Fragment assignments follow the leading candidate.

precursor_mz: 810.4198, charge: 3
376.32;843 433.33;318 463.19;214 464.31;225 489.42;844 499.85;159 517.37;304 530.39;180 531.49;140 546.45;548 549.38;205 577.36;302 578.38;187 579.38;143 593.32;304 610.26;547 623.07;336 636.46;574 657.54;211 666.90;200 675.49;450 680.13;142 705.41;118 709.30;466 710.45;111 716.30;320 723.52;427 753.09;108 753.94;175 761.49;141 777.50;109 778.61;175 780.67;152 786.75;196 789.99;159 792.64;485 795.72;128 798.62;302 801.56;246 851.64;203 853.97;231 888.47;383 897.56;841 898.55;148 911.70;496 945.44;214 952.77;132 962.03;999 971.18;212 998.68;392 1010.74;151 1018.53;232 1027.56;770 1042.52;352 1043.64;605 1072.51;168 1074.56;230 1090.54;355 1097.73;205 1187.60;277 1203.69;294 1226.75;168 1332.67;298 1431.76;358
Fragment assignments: 376.32 is y1; 489.42 is y2; 499.85 is y6²⁺; 517.37 is b3; 549.38 is y7²⁺; 593.32 is b10-H2O²⁺; 636.46 is y3; 666.90 is b11²⁺; 716.30 is b12²⁺; 723.52 is y4; 789.99 is b13²⁺; 851.64 is y5; 853.97 is b14²⁺; 888.47 is b15-H2O²⁺; 897.56 is b15²⁺; 962.03 is b16-H2O²⁺; 971.18 is b16²⁺; 998.68 is y6; 1018.53 is b17-H2O²⁺; 1027.56 is b17²⁺; 1072.51 is b9-H2O; 1090.54 is b9; 1097.73 is y7; 1203.69 is b10; 1226.75 is y8; 1332.67 is b11; 1431.76 is b12
Best hit: (+229.16)-SLSPDC(+57.02)GGSIEVM(+15.99)QSFLK(+229.16) (99%)
PTMs: a TMT 6/10/11-plex tag on the N-terminus, carbamidomethylation on C6, oxidation on M13 and a TMT 6/10/11-plex tag on K18
Formula: C99[13C]8H175N23[15N]2O34S2
Mass error: -0.3 ppm
Share of listed intensity explained: 52%
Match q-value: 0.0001
Protein match: WD repeat-containing protein 36 (WDR36, Q8NI36)
Protein positions: 805-822
Species: Homo sapiens
Neutral mass: 2428.238 Da
Residues the ladder does not order: S1-S3, P4-S9

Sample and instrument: Taxonomy: Homo sapiens. Conditions of this sample: run type: fraction series; strain: Jurkat; material: cells; health: T-cell acute lymphoblastic leukemia cell line; time: 4 hours; tmt channels: vehicle (DMSO) x3, ALV1 1 µM, ALV2 1 µM; fraction: 11. For digestion, trypsin was used. MS/MS on Orbitrap Fusion Lumos, fragmentation by CID. MS2 resolution: low (0.5 m/z tolerance).